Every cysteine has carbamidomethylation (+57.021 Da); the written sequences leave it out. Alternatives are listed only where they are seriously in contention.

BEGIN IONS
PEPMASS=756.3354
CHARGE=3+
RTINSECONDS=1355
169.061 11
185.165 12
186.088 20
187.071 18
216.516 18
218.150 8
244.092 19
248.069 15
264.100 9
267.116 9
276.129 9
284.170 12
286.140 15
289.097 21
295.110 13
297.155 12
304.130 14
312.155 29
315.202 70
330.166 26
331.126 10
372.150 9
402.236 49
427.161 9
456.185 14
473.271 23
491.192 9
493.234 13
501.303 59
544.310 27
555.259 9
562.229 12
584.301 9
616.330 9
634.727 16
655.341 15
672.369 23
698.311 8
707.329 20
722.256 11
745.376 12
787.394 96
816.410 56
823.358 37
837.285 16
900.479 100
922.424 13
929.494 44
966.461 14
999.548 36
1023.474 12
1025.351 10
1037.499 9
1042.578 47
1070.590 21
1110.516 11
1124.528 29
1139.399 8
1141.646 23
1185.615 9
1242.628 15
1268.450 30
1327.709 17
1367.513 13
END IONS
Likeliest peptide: SCKDACDTSGGEVIDQAASPAK [0.99]
Modifications: only the fixed ones
Chemical formula: C89H147N27O38S2
Precursor error: +0.1 ppm
Cleavages seen: 17 of 21
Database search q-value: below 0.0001
Observed mass: 2265.984 Da
Residues whose order the peaks leave open: S1-C2, K3-D4, T8-S9, A21-K22
Marked peaks: 218.150 [y2 +AK], 315.202 [y3 +P], 402.236 [y4 +S], 473.271 [y5 +A], 544.310 [y6 +A], 672.369 [y7 +Q], 787.394 [y8 +D], 900.479 [y9 +I], 999.548 [y10 +V], 1185.615 [y12 +GE], 1242.628 [y13 +G], 248.069 [b2 +SC], 491.192 [b4 +KD], 562.229 [b5 +A], 722.256 [b6 +C], 837.285 [b7 +D], 1025.351 [b9 +TS], 1139.399 [b11 +GG], 1268.450 [b12 +E], 634.727 [b12++], 1367.513 [b13 +V], 655.341 [y7-NH3], 584.301 [y12-H2O++], 187.071 [int(DA)], 244.092 [int(DQ)], 286.140 [int(GEV)], 331.126 [int(SGGE)]

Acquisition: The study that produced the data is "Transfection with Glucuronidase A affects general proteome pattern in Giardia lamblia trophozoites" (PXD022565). Origin (species): Giardia duodenalis assemblage B. Recorded for this sample: strain: WBC6; material: trophozoites; genotype: wild type (untransfected); medium: modified TYI-S-33. Proteins were subjected to digestion with trypsin. Instrument: Q Exactive HF (fragmentation by HCD).